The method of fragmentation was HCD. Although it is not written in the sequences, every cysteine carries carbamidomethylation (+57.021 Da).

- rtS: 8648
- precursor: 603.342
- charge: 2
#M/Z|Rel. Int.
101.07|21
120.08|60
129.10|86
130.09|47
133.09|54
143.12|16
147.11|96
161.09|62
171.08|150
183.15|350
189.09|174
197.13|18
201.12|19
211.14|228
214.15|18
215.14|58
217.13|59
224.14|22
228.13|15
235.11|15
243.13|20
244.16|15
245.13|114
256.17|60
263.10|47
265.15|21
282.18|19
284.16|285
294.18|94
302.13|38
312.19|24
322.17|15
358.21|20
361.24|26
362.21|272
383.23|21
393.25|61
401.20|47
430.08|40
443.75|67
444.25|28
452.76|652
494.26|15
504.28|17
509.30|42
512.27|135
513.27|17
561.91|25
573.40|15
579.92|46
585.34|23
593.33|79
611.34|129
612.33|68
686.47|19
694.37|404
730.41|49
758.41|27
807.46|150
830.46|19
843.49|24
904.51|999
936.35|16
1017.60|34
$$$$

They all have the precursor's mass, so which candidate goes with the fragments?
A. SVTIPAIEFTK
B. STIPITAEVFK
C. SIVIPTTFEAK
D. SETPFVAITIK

B.

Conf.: secure, 99%
Fragment matches: y1 147.11, y2 294.18, y3 393.25, y5 593.33, y6 694.37, y7 807.46, y8 904.51, y8^2 452.76, y9 1017.60, y9^2 509.30, b2 189.09, y1-18 129.10, y1-17 130.09, y4-18 504.28, y8-18^2 443.75, y8-17^2 444.25, b2-18 171.08, b3-18 284.16, a2 161.09, int. IP-28 183.15, int. TI-18 197.13, int. IP 211.14, int. TI 215.14, int. TAE 302.13, int. TIP 312.19, int. PITA 383.23, int. TAEV 401.20, int. PITAE 512.27, int. PITAEV 611.34, imm. F 120.08